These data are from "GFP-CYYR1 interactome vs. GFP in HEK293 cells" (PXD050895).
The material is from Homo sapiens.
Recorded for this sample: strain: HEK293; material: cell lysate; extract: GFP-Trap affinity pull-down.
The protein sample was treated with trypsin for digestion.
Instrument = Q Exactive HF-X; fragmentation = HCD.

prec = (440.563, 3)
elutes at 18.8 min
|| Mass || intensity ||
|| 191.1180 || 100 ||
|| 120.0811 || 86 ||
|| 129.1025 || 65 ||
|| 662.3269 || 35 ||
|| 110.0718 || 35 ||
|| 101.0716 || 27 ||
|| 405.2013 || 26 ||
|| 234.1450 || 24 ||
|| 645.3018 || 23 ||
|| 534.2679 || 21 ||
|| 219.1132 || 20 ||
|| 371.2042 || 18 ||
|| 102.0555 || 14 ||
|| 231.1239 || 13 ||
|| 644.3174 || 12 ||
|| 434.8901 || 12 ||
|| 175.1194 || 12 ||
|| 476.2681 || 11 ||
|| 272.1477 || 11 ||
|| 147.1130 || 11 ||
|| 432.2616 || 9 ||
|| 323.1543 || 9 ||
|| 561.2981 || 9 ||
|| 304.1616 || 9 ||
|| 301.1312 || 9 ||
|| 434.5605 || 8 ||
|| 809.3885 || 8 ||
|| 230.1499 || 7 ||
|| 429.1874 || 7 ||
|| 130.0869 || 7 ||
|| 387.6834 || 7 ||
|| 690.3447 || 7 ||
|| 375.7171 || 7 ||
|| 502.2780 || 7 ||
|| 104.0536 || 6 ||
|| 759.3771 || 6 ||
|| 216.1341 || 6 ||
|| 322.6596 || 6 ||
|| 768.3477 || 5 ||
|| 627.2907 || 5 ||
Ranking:
1. MRLTQEEKER | 90%
Calculated mass: 1318.6663 Da
Matched intensity: 19%
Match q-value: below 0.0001
Observed mass: 1318.667 Da
Residues whose order the peaks leave open: M1-T4
Peak assignments:
101.0716 → immonium Q
102.0555 → immonium E
104.0536 → immonium M
175.1194 → y1
272.1477 → y4-H2O(2+)
304.1616 → y2
432.2616 → y3
434.5605 → precursor-H2O(3+)
434.8901 → precursor-NH3(3+)
502.2780 → b4
561.2981 → y4
690.3447 → y5
759.3771 → b6
Probably co-isolated: AFQYHSK (2+, m/z 440.72): y1 147.1130, b2 219.1132, y2 234.1450, y3 371.2042, y4 534.2679, y5 662.3269, y6 809.3885